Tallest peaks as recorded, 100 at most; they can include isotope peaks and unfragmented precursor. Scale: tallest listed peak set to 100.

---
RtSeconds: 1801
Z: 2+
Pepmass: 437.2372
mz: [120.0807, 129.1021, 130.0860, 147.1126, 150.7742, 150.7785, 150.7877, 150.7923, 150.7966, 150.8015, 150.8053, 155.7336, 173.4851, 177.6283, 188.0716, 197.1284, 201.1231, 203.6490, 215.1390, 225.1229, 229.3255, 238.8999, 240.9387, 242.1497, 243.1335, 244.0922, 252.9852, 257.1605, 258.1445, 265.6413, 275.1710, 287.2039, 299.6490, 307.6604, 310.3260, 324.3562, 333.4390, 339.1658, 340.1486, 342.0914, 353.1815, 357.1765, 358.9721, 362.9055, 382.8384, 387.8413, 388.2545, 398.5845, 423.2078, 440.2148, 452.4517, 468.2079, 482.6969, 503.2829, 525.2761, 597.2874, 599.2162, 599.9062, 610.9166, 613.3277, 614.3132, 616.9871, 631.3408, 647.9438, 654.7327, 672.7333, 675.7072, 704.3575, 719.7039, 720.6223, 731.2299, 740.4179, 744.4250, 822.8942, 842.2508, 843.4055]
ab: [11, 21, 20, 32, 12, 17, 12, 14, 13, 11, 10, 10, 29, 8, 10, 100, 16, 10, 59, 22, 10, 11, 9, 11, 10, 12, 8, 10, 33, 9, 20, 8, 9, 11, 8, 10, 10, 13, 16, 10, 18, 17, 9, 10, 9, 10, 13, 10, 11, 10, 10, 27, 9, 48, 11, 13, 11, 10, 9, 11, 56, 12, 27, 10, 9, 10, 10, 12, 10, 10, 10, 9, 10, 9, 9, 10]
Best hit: ELQDLQK (near certain)
PTMs: none
Explained intensity: 40%
Backbone bonds with an ion: 6 of 6
Source protein: UBC core domain-containing protein (CHLRE_16g693700v5, A8JBJ3)
Neutral mass: 872.460 Da
Stretches of unproven order: none
Annotated peaks: a2 = 215.1390, y5-NH3 = 614.3132, y4 = 503.2829, y2-NH3 = 258.1445, y1 = 147.1126, y5 = 631.3408, b4-H2O = 468.2079, b2-H2O = 225.1229, y1-H2O = 129.1021, y2 = 275.1710, y1-NH3 = 130.0860, b3-H2O = 353.1815, LQD internal = 357.1765, y3 = 388.2545, y5-H2O = 613.3277, y5-NH3^2+ = 307.6604, y6 = 744.4250, y2-H2O = 257.1605, b2 = 243.1335

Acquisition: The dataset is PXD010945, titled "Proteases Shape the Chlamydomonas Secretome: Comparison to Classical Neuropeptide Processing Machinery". Sample source (organism): Chlamydomonas reinhardtii. Recorded for this sample: material: soluble secretome of mating gametes; extract: SDS-PAGE gel slice, tryptic digest. Protein cleavage by trypsin. MS/MS acquired on Orbitrap Fusion.